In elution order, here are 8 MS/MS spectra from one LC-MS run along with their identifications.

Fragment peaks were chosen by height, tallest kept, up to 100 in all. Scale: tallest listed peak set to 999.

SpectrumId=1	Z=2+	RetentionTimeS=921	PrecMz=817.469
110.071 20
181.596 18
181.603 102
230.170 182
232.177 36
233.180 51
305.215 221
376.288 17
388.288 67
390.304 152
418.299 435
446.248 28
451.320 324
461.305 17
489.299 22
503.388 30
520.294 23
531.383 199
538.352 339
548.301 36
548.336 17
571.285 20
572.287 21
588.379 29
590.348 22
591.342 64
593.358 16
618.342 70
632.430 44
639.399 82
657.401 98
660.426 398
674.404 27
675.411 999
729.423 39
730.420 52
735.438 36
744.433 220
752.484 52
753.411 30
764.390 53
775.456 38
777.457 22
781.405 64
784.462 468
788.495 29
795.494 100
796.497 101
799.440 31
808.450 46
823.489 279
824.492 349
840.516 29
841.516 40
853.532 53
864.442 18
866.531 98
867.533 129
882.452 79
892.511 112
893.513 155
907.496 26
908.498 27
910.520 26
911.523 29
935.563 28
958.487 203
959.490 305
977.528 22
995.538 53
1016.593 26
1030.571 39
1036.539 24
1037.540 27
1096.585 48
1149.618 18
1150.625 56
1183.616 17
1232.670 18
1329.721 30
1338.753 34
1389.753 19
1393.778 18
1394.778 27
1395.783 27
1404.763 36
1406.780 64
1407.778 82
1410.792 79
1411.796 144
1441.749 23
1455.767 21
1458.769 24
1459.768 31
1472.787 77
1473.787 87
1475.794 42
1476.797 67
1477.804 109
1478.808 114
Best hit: [TMTpro]-PSEYTLTSK[TMTpro]
Assignment confidence: secure, 99%
Runners-up: none found
Theoretical neutral mass: 1632.9220 Da | Source protein: Choline transporter-like protein 1 (Slc44a1, Q6X893)
Ion assignments: cleaved tag (305.215), y1 (451.320), a2 (461.305), b2 (489.299), y2 (538.352), a3 (590.348), b3 (618.342), y3 (639.399), y4 (752.484), a4 (753.411), b4 (781.405), y5 (853.532), b5-H2O (864.442), b5 (882.452), b6-H2O (977.528), b6 (995.538), y6 (1016.593), b7 (1096.585), b8 (1183.616), y8 (1232.670)

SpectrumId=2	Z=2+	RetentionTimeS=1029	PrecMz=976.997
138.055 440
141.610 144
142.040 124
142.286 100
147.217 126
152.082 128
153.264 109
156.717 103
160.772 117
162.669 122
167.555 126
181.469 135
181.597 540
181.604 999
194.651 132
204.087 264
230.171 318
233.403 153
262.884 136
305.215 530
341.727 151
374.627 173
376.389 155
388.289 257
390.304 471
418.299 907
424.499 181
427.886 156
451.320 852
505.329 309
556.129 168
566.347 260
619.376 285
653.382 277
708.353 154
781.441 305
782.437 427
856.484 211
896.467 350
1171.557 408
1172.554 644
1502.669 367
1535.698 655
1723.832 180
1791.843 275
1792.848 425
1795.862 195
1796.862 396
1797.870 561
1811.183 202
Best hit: [TMTpro]-ISNYGW[Dioxidation]DQSDK[TMTpro]
Assignment confidence: probable, 90%
Runners-up: none found
Theoretical neutral mass: 1951.9773 Da | Source protein: Calcyclin-binding protein (Cacybp, Q9CXW3)
Ion assignments: cleaved tag (305.215), a1 (390.304), b1 (418.299), y1 (451.320), b2 (505.329), y2 (566.347), b3 (619.376), y3 (653.382), y4 (781.441), b4 (782.437), y5 (896.467), y7 (1171.557), b7 (1172.554), b10 (1502.669), y10 (1535.698)

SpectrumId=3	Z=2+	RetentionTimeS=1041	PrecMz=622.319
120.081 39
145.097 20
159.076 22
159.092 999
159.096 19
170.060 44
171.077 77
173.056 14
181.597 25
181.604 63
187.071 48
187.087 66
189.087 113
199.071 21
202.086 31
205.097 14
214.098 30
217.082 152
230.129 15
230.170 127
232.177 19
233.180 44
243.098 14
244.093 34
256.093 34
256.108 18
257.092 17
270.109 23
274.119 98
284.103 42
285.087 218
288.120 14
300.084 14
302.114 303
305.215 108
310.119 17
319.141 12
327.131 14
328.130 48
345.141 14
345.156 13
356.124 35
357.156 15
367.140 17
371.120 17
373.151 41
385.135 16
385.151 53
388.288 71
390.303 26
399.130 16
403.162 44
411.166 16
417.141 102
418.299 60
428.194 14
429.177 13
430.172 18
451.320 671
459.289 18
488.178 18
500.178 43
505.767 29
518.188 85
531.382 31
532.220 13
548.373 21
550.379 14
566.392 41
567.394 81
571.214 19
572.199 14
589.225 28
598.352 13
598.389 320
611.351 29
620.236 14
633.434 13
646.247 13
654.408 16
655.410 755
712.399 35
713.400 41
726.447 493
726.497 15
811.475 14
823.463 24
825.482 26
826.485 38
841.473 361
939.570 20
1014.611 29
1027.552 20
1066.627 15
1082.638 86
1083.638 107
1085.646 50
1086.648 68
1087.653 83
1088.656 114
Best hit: TDWDAGFK[TMTpro]
Assignment confidence: secure, 99%
Runners-up: none found
Theoretical neutral mass: 1242.6205 Da | Source protein: Nuclear cap-binding protein subunit 2 (Ncbp2, Q9CQ49)
Ion assignments: immonium F (120.081), int DA-CO (159.076), immonium W (159.092), int DA (187.071), a2 (189.087), b2-H2O (199.071), int GF (205.097), b2 (217.082), int DAG (244.093), int DW-CO (274.119), int DW (302.114), cleaved tag (305.215), int WDA (373.151), b3-H2O (385.151), b3 (403.162), int DWD (417.141), int WDAG (430.172), y1 (451.320), int DWDA (488.178), b4-H2O (500.178), y6-NH3++ (505.767), b4 (518.188), b5-H2O (571.214), b5 (589.225), y2 (598.389), b6 (646.247), y3 (655.410), y4 (726.447), y5-H2O (823.463), y5 (841.473), y6 (1027.552)

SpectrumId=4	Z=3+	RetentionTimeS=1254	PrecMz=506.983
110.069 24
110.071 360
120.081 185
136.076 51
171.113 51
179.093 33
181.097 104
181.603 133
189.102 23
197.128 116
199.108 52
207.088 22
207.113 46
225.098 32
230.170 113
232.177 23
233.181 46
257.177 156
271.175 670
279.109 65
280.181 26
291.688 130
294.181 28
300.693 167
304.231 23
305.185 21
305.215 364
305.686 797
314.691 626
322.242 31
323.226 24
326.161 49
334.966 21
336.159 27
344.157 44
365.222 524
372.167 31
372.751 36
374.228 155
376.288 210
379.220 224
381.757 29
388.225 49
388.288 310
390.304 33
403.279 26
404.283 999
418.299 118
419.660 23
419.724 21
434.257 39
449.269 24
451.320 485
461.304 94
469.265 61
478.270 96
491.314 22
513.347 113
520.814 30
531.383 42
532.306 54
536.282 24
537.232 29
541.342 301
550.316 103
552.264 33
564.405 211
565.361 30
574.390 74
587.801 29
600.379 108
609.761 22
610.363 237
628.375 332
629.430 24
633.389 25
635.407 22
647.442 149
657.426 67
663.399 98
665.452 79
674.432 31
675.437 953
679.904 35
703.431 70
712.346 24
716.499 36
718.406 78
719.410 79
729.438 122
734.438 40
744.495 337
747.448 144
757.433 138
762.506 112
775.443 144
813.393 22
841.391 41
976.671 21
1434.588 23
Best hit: [TMTpro]-VHSFPT[Dehydrated]LK[TMTpro]
Assignment confidence: probable, 90%
Runners-up: none found
Theoretical neutral mass: 1517.9215 Da | Source protein: Protein disulfide-isomerase (P4hb, P09103)
Ion assignments: immonium H (110.071), immonium F (120.081), int PT[Dehydrated] (181.097), int T[Dehydrated]L (197.128), int HS-H2O (207.088), int HS (225.098), b2++ (271.175), int PT[Dehydrated]L (294.181), cleaved tag (305.215), b3-H2O++ (305.686), b3++ (314.691), int HSF (372.167), y4++ (372.751), a1 (376.288), b4-H2O++ (379.220), b4++ (388.225), b1 (404.283), y1 (451.320), b6-H2O++ (469.265), b6++ (478.270), a2 (513.347), b2 (541.342), y2 (564.405), a3 (600.379), b3-H2O (610.363), b3 (628.375), y3-H2O (629.430), y3 (647.442), y4 (744.495), a4 (747.448), b4-H2O (757.433), b4 (775.443)

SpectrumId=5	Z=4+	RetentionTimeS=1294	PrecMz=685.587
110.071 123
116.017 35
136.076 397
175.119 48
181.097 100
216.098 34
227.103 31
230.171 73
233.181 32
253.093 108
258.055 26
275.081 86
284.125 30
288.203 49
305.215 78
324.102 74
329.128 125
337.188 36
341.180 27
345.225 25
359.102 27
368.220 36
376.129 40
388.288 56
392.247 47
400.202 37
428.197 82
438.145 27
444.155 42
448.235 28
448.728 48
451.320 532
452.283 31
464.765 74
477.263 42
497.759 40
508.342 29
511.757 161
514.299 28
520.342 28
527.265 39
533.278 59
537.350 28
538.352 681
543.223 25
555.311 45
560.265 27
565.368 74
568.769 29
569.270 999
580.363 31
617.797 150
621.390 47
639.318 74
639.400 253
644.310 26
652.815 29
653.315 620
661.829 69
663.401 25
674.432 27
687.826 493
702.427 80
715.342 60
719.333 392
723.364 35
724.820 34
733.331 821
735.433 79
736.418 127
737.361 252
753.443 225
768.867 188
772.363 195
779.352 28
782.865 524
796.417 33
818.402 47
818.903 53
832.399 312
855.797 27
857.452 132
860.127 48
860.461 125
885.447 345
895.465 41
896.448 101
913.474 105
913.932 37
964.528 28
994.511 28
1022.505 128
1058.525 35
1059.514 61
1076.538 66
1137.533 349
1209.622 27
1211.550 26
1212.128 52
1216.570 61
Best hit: [TMTpro]-SYC[Carbamidomethyl]GIHDPAC[Carbamidomethyl]VVYC[Carbamidomethyl]NTSK[TMTpro]
Assignment confidence: secure, 99%
Runners-up: none found
Theoretical neutral mass: 2738.3112 Da | Source protein: Regulator of nonsense transcripts 1 (Upf1, Q9EPU0)
Ion assignments: immonium H (110.071), immonium Y (136.076), int NT (216.098), int HD (253.093), int C[Carbamidomethyl]N (275.081), int DPA (284.125), cleaved tag (305.215), int YC[Carbamidomethyl] (324.102), int PAC[Carbamidomethyl] (329.128), y4-H2O++ (368.220), int C[Carbamidomethyl]NT (376.129), b1 (392.247), int PAC[Carbamidomethyl]V (428.197), int YC[Carbamidomethyl]N (438.145), int DPAC[Carbamidomethyl] (444.155), y5-H2O++ (448.235), y5-NH3++ (448.728), y1 (451.320), b6++ (511.757), y2-H2O (520.342), int PAC[Carbamidomethyl]VV (527.265), y2 (538.352), b2 (555.311), b7-H2O++ (560.265), b7++ (569.270), b8++ (617.797), y3-H2O (621.390), y3 (639.400), b9-H2O++ (644.310), b9++ (653.315), b3 (715.342), b10++ (733.331), y4-H2O (735.433), y4-NH3 (736.418), y4 (753.443), b4 (772.363), b11++ (782.865), b12++ (832.399), a5 (857.452), b5 (885.447), y5-H2O (895.465), y5-NH3 (896.448), y5 (913.474), b13++ (913.932), a6 (994.511), b6 (1022.505), y6-H2O (1058.525), y6-NH3 (1059.514), y6 (1076.538), b7 (1137.533), b8-H2O (1216.570)

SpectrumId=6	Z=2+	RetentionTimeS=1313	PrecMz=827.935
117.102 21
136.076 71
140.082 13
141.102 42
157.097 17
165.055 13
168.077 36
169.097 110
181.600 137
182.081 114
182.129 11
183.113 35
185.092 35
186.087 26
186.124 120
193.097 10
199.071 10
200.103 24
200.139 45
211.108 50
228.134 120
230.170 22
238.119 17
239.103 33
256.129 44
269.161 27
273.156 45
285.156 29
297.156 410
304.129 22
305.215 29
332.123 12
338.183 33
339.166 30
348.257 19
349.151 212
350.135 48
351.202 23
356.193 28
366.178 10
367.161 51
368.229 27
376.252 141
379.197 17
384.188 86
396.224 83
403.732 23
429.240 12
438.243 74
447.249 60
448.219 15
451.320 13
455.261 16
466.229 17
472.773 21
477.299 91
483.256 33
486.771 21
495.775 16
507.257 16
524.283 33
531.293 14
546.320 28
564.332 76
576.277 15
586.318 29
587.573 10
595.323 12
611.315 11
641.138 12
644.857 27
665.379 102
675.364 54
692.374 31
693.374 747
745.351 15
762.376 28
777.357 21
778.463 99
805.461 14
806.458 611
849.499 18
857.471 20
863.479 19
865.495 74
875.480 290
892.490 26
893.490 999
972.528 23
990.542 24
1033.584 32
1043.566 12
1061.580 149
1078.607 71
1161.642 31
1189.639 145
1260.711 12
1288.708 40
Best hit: [TMTpro]-ATSEISPAQVQGY
Assignment confidence: secure, 99%
Runners-up: none found
Theoretical neutral mass: 1653.8535 Da | Source protein: Mitochondrial chaperone BCS1 (Bcs1l, Q9CZP5)
Ion assignments: immonium Y (136.076), int PA-CO (141.102), int SP-CO (157.097), int PA (169.097), y1 (182.081), int SP (185.092), int QG (186.087), int AQ (200.103), int QV-CO (200.139), int QV (228.134), int SPA-H2O (238.119), y2 (239.103), int SPA (256.129), int VQG (285.156), int PAQ (297.156), cleaved tag (305.215), a1 (348.257), y3-H2O (349.151), y3-NH3 (350.135), int QVQ (356.193), y3 (367.161), b1 (376.252), int SPAQ (384.188), int PAQV (396.224), y4-H2O (448.219), y4 (466.229), b2 (477.299), int PAQVQ (524.283), b3-H2O (546.320), b3 (564.332), a4 (665.379), b4-H2O (675.364), b4 (693.374), y7-NH3 (745.351), y7 (762.376), a5 (778.463), b5 (806.458), a6 (865.495), b6-H2O (875.480), b6 (893.490), b7-H2O (972.528), b7 (990.542), a8 (1033.584), b8-H2O (1043.566), b8 (1061.580), a9 (1161.642), b9 (1189.639), a10 (1260.711), b10 (1288.708)

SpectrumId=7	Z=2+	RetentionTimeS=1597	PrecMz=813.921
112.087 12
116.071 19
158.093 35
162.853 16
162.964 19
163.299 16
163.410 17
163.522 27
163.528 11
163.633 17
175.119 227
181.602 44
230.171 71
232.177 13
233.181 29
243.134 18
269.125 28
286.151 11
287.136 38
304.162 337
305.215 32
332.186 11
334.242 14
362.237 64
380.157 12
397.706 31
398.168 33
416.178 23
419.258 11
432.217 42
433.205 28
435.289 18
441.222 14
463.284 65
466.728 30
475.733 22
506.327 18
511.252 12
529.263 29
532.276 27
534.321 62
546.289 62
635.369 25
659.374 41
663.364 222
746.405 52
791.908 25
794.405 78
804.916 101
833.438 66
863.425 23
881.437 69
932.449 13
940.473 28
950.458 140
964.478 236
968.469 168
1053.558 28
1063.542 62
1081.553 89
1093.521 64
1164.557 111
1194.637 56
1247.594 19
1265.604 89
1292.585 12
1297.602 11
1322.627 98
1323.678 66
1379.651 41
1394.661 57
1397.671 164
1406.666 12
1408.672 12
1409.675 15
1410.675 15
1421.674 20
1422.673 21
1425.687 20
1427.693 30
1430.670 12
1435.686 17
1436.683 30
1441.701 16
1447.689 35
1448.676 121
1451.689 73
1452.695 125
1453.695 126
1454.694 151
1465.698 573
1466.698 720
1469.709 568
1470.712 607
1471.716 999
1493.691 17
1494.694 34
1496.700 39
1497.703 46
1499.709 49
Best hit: [TMTpro]-GTAEMSSILEER
Assignment confidence: secure, 99%
Runners-up: none found
Theoretical neutral mass: 1625.8255 Da | Source protein: ATP synthase F(1) complex subunit alpha, mitochondrial (Atp5f1a, Q03265)
Ion assignments: immonium R-NH3 (112.087), y1-NH3 (158.093), y1 (175.119), y2-H2O (286.151), y2-NH3 (287.136), y2 (304.162), cleaved tag (305.215), a1 (334.242), b1 (362.237), y3-NH3 (416.178), y3 (433.205), a2 (435.289), b2 (463.284), a3 (506.327), y4-NH3 (529.263), b3 (534.321), y4 (546.289), a4 (635.369), y5 (659.374), b4 (663.364), y6 (746.405), b5 (794.405), precursor-H2O++ (804.916), y7 (833.438), b6-H2O (863.425), b6 (881.437), a7 (940.473), b7-H2O (950.458), y8 (964.478), b7 (968.469), a8 (1053.558), b8-H2O (1063.542), b8 (1081.553), y9 (1093.521), y10 (1164.557), b9 (1194.637), y11-H2O (1247.594), y11 (1265.604), b10 (1323.678)

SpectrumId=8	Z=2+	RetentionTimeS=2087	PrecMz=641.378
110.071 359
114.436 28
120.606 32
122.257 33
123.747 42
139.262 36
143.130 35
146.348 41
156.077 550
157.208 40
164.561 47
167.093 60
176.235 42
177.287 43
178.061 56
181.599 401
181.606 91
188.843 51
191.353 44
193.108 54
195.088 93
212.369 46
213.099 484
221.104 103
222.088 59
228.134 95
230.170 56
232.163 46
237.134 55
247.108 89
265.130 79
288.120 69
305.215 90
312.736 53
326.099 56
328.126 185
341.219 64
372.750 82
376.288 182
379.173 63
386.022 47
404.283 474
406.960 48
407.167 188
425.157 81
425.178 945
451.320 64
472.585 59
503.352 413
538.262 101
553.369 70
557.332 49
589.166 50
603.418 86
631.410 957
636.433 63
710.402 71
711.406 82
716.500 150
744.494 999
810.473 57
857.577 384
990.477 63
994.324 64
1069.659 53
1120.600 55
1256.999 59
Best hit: [TMTpro]-VVQLLPDGH
Assignment confidence: secure, 99%
Runners-up: none found
Theoretical neutral mass: 1280.7413 Da | Source protein: Paladin (Pald1, P70261)
Ion assignments: immonium H (110.071), y1 (156.077), y2-H2O (195.088), y2 (213.099), int VQ (228.134), cleaved tag (305.215), y3 (328.126), int VQL (341.219), a1 (376.288), b1 (404.283), y4-H2O (407.167), y4 (425.178), b2 (503.352), y5 (538.262), a3 (603.418), b3 (631.410), a4 (716.500), b4 (744.494), b5 (857.577), b7 (1069.659)

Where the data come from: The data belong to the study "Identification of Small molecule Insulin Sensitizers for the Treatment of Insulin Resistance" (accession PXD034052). The sample was obtained from Mus musculus. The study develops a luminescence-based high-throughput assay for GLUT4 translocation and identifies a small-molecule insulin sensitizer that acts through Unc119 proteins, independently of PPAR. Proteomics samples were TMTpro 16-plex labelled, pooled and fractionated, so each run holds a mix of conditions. Proteins were subjected to digestion with trypsin. Instrument used: Orbitrap Eclipse. Fragmentation used: HCD.